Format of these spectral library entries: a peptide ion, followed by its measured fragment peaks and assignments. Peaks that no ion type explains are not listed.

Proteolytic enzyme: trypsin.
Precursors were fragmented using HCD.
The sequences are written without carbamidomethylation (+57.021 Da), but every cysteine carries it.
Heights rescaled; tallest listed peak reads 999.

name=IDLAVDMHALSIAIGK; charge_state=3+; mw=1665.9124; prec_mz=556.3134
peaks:
#1 1155.622 = 185 [y11]
#2 1040.598 = 88 [y10]
#3 966.473 = 157 [b9]
#4 938.478 = 150 [a9]
#5 909.555 = 251 [y9]
#6 777.423 = 197 [y15 2+]
#7 772.492 = 374 [y8]
#8 720.410 = 168 [y14 2+ 13C]
#9 719.908 = 138 [y14 2+]
#10 701.457 = 197 [y7]
#11 663.367 = 300 [y13 2+]
#12 627.848 = 295 [y12 2+]
#13 588.370 = 78 [y6]
#14 520.800 = 128 [y10 2+]
#15 455.281 = 211 [y9 2+]
#16 455.170 = 90 [internal DMHA]
#17 399.225 = 92 [internal DLAV]
#18 388.256 = 270 [y4]
#19 385.245 = 71 [internal ALSI]
#20 384.132 = 103 [internal DMH]
#21 342.203 = 153 [b3]
#22 340.146 = 64 [internal MHA]
#23 322.186 = 135 [internal HAL]
#24 317.219 = 312 [y3]
#25 286.140 = 235 [internal AVD]
#26 269.106 = 113 [internal MH]
#27 229.119 = 984 [b2]
#28 209.103 = 105 [internal HA]
#29 204.134 = 891 [y2]
#30 201.124 = 999 [a2]
#31 187.108 = 113 [y2-NH3]
#32 186.124 = 174 [y2-H2O]
#33 185.129 = 280 [internal LA]
#34 171.113 = 138 [internal AV]
#35 157.134 = 226 [internal LA-CO]
#36 147.113 = 361 [y1]
#37 143.118 = 140 [internal AV-CO]
#38 130.086 = 204 [y1-NH3]
#39 129.103 = 450 [y1-H2O]
Match probability: 99%

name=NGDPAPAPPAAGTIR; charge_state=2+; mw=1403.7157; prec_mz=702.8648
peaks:
#1 1118.630 = 202 [y12]
#2 950.543 = 999 [y10]
#3 853.491 = 59 [y9]
#4 782.452 = 566 [y8]
#5 765.428 = 53 [y8-NH3]
#6 685.401 = 112 [y7]
#7 623.285 = 26 [b7]
#8 588.343 = 23 [y6]
#9 559.821 = 31 [y12 2+]
#10 475.777 = 207 [y10 2+]
#11 455.189 = 156 [b5]
#12 446.275 = 41 [y4]
#13 438.165 = 65 [b5-NH3]
#14 437.181 = 33 [b5-H2O]
#15 429.246 = 76 [y4-NH3]
#16 391.730 = 795 [y8 2+]
#17 384.151 = 113 [b4]
#18 367.127 = 58 [b4-NH3]
#19 366.141 = 33 [b4-H2O]
#20 343.205 = 67 [y7 2+]
#21 341.148 = 28 [internal GDPA]
#22 337.188 = 134 [internal PAPA]
#23 288.203 = 36 [y2]
#24 287.100 = 321 [b3]
#25 284.124 = 40 [internal DPA]
#26 270.072 = 98 [b3-NH3]
#27 269.089 = 53 [b3-H2O]
#28 266.149 = 64 [internal PAP]
#29 240.136 = 26 [internal APA]
#30 213.087 = 41 [internal DP]
#31 175.119 = 118 [y1]
#32 172.072 = 414 [b2]
#33 169.097 = 350 [internal PA]
#34 155.046 = 74 [b2-NH3]
#35 141.102 = 168 [internal PA-CO]
#36 129.066 = 42 [internal AG]
#37 101.072 = 62 [internal AG-CO]
Match probability: 99%

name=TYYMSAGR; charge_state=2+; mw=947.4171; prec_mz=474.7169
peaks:
#1 684.314 = 462 [y6]
#2 667.290 = 17 [y6-NH3]
#3 521.250 = 180 [y5]
#4 390.210 = 141 [y4]
#5 382.143 = 12 [internal YMS]
#6 373.184 = 28 [y4-NH3]
#7 327.131 = 13 [internal YY]
#8 303.177 = 24 [y3]
#9 299.139 = 25 [internal YY-CO]
#10 295.111 = 28 [internal YM]
#11 290.117 = 11 [internal MSA]
#12 286.152 = 12 [y3-NH3]
#13 267.116 = 26 [internal YM-CO]
#14 265.118 = 162 [b2]
#15 237.123 = 999 [a2]
#16 232.141 = 14 [y2]
#17 219.081 = 12 [internal MS]
#18 216.098 = 47 [internal SAG]
#19 215.115 = 43 [y2-NH3]
#20 191.084 = 14 [internal MS-CO]
#21 175.119 = 104 [y1]
#22 159.078 = 19 [internal SA]
#23 158.092 = 46 [y1-NH3]
#24 157.108 = 11 [y1-H2O]
#25 136.076 = 390 [immonium Y]
#26 112.087 = 25 [immonium R-NH3]
#27 74.061 = 129 [a1]
Match probability: 99%